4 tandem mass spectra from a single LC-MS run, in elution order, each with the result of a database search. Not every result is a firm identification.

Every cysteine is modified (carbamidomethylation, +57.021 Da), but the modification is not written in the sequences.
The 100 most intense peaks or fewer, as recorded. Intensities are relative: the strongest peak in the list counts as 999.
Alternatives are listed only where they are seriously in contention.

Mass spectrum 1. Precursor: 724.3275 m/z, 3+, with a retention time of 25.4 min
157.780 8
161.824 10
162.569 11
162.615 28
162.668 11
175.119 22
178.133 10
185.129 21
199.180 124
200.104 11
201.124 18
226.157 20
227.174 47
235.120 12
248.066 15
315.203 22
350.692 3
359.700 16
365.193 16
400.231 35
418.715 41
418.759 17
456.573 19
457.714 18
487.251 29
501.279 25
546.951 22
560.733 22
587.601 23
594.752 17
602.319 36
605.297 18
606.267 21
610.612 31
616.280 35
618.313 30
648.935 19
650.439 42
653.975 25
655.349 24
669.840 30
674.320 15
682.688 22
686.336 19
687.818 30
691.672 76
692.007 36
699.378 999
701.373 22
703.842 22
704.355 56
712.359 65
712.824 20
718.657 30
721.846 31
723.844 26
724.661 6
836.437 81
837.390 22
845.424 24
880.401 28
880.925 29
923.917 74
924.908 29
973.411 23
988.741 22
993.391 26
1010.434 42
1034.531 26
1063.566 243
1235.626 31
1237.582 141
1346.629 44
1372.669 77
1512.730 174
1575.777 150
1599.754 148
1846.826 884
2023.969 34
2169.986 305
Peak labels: y1 175.119; a2 199.180; internal LS 201.124; b2 227.174; internal HP 235.120; internal VGAH 365.193; y3 400.231; y7(2+) 418.715; y4 501.279; y5 602.319; y12(2+) 618.313; y18(3+) 648.935; b14-98(2+) 687.818; precursor-98(3+) 691.672; precursor-98(3+) 13C 692.007; y6 699.378; precursor-17(3+) 718.657; y14-17(2+) 721.846; y7 836.437; b17-98(2+) 837.390; y17-98(2+) 880.401; y18-98(2+) 923.917; b9 993.391; b10-98 1010.434; y10 1063.566; y12 1235.626; y13 1372.669; y15-18 1512.730; y16-98 1599.754; y18-98 1846.826
Best match: LLSCS[Phospho]ASHGDVGAHPTTPQR
Confidence in the match: about even
Other possibilities: LLSCSAS[Phospho]HGDVGAHPTTPQR, about even
Same sequence; the site is what is uncertain.
Measured neutral mass: 2169.961 Da

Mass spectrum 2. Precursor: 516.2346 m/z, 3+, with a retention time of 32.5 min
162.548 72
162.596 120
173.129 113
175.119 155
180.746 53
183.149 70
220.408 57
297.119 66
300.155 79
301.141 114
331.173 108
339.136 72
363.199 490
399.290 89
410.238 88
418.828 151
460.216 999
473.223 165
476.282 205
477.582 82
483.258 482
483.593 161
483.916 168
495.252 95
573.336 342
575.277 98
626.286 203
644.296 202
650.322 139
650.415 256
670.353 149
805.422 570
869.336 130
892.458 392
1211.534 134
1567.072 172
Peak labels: y1 175.119; b3 331.173; y3 363.199; b4 460.216; y4 476.282; y9-98(2+) 495.252; y5 573.336; b6-18 626.286; b6 644.296; y7-98 805.422; y8-98 892.458
Best match: RSSEPSYS[Phospho]PISTR
Confidence in the match: almost certain
Error: -0.3 ppm
Matched intensity: 53%
Source protein: Chondroitin sulfate proteoglycan 5b isoform X1 (cspg5b, A0A6P6RIY3)
Measured neutral mass: 1545.682 Da

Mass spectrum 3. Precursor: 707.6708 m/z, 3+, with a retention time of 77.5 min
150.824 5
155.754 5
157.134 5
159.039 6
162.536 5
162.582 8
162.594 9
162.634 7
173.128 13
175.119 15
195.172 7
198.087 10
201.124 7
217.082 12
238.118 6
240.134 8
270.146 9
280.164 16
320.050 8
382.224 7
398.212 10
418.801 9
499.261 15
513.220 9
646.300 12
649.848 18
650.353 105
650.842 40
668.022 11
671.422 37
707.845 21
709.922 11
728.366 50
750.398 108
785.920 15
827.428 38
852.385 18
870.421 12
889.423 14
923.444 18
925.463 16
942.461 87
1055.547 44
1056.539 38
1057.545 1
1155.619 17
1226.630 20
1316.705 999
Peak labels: b3-98 270.146; y4 398.212; y5 499.261; y7 728.366; y8 827.428; y9 942.461; y10 1055.547
Best match: S[Phospho]LSQGSANAAVLDVTQTGGHK
Confidence in the match: less likely
Other possibilities: SLS[Phospho]QGSANAAVLDVTQTGGHK, less likely; SLSQGS[Phospho]ANAAVLDVTQTGGHK, less likely
Same sequence; the site is what is uncertain.
Measured neutral mass: 2119.991 Da

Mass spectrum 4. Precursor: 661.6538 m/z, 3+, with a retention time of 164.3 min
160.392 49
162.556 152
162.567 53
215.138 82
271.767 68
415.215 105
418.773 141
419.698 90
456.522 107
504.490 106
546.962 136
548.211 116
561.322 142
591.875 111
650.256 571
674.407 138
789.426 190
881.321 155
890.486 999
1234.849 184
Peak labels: internal LT 215.138; internal ITEA 415.215; y5 561.322; y6 674.407; y7 789.426; b7 881.321; y8 890.486
Best match: TAHS[Phospho]FEQVLTDITEAIK
Confidence in the match: about even
Other possibilities: T[Phospho]AHSFEQVLTDITEAIK, less likely
Same sequence; the site is what is uncertain.
Source protein: Neuronal migration protein doublecortin (LOC113084161, A0A6P6NNW3)
Measured neutral mass: 1981.940 Da

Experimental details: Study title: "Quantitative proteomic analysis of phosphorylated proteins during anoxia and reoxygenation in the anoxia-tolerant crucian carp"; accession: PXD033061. The analysed material came from Carassius carassius. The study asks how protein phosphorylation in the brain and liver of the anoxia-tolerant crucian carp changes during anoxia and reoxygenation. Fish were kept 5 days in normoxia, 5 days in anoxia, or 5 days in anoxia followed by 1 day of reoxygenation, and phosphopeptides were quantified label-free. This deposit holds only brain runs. Experimental condition: material: brain; extract: phosphopeptides (TiO2 enrichment). Proteins were cut into peptides with trypsin. Instrument: Q Exactive.